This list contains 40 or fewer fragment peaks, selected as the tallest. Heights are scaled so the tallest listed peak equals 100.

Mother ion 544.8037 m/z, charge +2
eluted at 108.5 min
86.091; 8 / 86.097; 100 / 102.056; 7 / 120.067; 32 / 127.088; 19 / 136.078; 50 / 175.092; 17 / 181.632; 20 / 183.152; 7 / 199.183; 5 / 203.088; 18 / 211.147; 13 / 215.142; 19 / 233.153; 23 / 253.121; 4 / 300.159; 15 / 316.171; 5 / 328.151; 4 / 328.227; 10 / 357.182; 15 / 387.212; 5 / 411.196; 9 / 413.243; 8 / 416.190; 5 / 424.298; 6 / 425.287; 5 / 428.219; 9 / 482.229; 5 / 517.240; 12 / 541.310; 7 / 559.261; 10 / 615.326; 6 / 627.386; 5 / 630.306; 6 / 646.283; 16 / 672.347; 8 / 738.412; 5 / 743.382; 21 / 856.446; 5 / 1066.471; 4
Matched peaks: 120.067 (y1); 233.153 (y2); 203.088 (b2); 316.171 (b3); 559.261 (b5); 672.347 (b6); 743.382 (b7); 102.056 (y1-18); 215.142 (y2-18); 328.227 (y3-18); 627.386 (y6-18); 175.092 (a2); 300.159 (int. DIA); 357.182 (int. LQD); 413.243 (int. DIAI); 428.219 (int. QDIA); 86.097 (immonium L/I)
Putative peptide: AMLQDIAILT [99%]
Modified residues: none | Monoisotopic mass: 1087.5947 Da | Precursor mass error: -1.7 ppm | Share of listed intensity explained: 59% | Cleavages seen: 7 of 9 | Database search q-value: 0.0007 | Order not shown by the fragments: A1-M2, Q4-D5

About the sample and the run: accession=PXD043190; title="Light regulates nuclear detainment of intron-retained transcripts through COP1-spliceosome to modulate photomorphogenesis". In terms of species, the sample is from Arabidopsis thaliana. Protease used: trypsin. Spectra were acquired by HCD fragmentation; the instrument was Orbitrap Fusion.